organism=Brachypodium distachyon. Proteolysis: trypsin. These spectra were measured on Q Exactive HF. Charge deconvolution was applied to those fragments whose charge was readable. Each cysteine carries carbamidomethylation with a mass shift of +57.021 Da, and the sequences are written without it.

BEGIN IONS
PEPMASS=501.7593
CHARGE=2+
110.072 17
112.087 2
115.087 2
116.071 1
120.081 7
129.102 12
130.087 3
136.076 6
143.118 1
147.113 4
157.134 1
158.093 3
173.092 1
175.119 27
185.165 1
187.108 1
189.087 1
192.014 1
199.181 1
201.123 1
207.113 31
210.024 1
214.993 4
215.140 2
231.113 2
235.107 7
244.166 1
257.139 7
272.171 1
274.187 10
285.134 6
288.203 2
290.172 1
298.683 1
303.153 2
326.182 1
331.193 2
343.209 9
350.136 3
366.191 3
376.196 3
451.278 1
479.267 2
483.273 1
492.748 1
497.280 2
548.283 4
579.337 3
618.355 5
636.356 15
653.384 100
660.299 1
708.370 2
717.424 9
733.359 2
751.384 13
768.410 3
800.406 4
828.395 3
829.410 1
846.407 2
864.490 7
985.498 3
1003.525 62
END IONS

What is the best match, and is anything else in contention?
SFDGPRPAR, probability 0.99

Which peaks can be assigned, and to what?
175.119 -> y1+, 343.209 -> y3+, 298.683 -> y5++, 653.384 -> y6+, 768.410 -> y7+, 235.107 -> b2+, 350.136 -> b3+, 828.395 -> b8+, 158.093 -> y1-NH3+, 326.182 -> y3-NH3+, 579.337 -> y5-NH3+, 290.172 -> y5-NH3++, 636.356 -> y6-NH3+, 751.384 -> y7-NH3+, 376.196 -> y7-NH3++, 207.113 -> a2+, 800.406 -> a8+, 492.748 -> precursor-H2O++, 112.087 -> R-NH3 immonium, 120.081 -> F immonium

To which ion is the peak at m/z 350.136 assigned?
The ion b3+ gives the peak at m/z 350.136; it corresponds to the first 3 residues (SFD), charge 1+.

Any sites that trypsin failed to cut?
Count: 0.

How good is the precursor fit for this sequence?
The theoretical value, m/z 501.7594, yields a relative error of -0.2 ppm.

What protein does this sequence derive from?
Uncharacterized protein (LOC100827723, I1IQE0), residues 75 to 83.